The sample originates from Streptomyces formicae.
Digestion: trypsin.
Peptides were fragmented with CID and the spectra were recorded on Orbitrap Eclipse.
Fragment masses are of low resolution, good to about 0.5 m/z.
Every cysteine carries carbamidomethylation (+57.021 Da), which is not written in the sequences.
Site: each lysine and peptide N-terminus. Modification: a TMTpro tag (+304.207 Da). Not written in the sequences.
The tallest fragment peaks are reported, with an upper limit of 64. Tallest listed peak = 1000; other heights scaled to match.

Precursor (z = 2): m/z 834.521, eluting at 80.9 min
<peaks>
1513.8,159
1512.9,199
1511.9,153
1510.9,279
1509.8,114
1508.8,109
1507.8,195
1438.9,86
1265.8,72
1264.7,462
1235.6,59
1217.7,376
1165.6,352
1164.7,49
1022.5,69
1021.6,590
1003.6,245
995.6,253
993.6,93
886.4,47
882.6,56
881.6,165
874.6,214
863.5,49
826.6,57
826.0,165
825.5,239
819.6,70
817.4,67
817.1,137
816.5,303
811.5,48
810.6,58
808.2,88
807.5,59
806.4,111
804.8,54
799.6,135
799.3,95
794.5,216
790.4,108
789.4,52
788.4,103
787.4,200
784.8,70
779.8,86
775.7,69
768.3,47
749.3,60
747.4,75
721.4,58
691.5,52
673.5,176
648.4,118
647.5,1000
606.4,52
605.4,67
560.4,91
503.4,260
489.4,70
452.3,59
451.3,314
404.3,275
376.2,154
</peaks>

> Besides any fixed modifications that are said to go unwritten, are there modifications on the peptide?
Modifications to report: none.

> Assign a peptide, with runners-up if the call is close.
VVGLNSFPVK (0.99)

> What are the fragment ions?
451.3 y1
647.5 y3
794.5 y4
881.6 y5
995.6 y6
1165.6 y8
1264.7 y9
404.3 b1
503.4 b2
560.4 b3
673.5 b4
787.4 b5
874.6 b6
1021.6 b7
1217.7 b9
863.5 y5-H2O
489.4 y6-H2O++
1003.6 b7-H2O
376.2 a1
993.6 a7
825.5 p-H2O++
452.3 y1 iso1
648.4 y3 iso1
788.4 b5 iso1
882.6 y5 iso1
1022.5 b7 iso1
1265.8 y9 iso1

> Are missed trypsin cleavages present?
There are none.

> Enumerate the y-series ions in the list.
y1, y3, y4, y5, y6, y8 and y9.